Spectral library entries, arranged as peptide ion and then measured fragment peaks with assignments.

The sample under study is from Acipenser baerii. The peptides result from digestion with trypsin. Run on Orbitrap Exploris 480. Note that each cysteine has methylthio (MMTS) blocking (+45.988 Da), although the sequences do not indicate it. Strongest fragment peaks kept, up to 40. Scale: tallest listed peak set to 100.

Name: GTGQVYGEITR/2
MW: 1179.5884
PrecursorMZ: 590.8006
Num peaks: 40
101.070 5 imm Q
120.081 4
131.081 7 a2
136.076 6 imm Y
147.113 7
159.081 17
169.090 3
175.119 8 y1
186.087 15 int. GQ
198.087 5 b3-H2O
213.110 3
215.134 14
219.135 9
225.135 4
233.124 7
240.126 5
257.181 12
265.088 5
267.116 9
276.166 4 y2
281.121 4
326.147 5 b4-H2O
344.155 5 b4
355.182 4
364.153 4
372.147 3
382.134 5
389.251 7 y3
398.209 4
408.190 4
518.295 4 y4
575.315 39 y5
581.281 9
586.319 4
651.318 10
738.379 100 y6
800.313 13
837.446 48 y7
1005.511 4
1022.532 14 y9
Assignment confidence: 0.99

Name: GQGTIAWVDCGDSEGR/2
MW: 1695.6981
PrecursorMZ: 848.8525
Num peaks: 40
129.087 8
136.076 10
141.100 17
159.087 7
169.087 34
175.119 16 y1
186.087 15 b2
223.109 8
232.138 7 y2
254.149 9
298.142 47
326.144 9 b4-H2O
369.217 8
385.174 6
397.210 15
439.229 9 b5-H2O
448.212 14 y4
631.356 19
687.330 7
687.413 9
714.367 11
729.383 21
731.436 9
769.263 23 y7
831.469 28
884.285 42 y8
961.518 22
983.355 46 y9
1030.553 8
1048.545 100
1102.557 12
1147.615 51
1169.434 66 y10
1240.471 75 y11
1276.658 33
1347.695 18
1353.553 21 y12
1444.748 35
1511.671 9
1677.589 10
Assignment confidence: 0.99

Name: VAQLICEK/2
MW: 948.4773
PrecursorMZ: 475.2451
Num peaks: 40
101.070 56 imm Q
110.071 30
120.080 37
129.101 59 y1-H2O
130.082 24
136.076 34
143.118 100 a2
147.111 74 y1
157.133 55
159.092 24
171.112 47 b2
173.129 18
175.103 29
185.097 52
187.131 35
197.129 18
201.123 59
203.065 23
215.138 35
231.062 30
235.094 27
258.145 17 y2-H2O
299.171 20 b3
313.187 21 int. AQL
425.151 89 y3
458.216 23
462.259 23
538.234 38 y4
608.320 18
621.338 18
628.382 17
651.319 59 y5
686.425 16
707.408 38
719.381 29
731.310 22
762.351 58 y6-NH3
764.412 74
779.377 44 y6
850.414 72 y7
Assignment confidence: 0.99

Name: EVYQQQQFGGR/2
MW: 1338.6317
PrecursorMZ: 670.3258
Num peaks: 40
101.071 19 imm Q
110.071 16
115.086 8
129.102 24
130.081 7
136.076 99 imm Y
143.118 7
147.113 13
157.133 13
175.119 15 y1
181.097 11
183.113 12
185.113 13
201.123 45 a2
229.118 24 b2
240.098 10
257.127 11 int. QQ
289.163 20 y3
292.129 35 int. YQ
368.160 11
436.233 27 y4
465.731 12
467.225 7
547.253 9
561.256 8
564.289 22 y5
595.279 7
647.303 15
652.291 12
660.825 11
692.348 55 y6
729.424 100
784.357 12
803.386 32 y7-NH3
820.405 78 y7
914.507 42
931.444 29 y8-NH3
948.462 46 y8
985.542 22
1111.530 59 y9
Assignment confidence: 0.99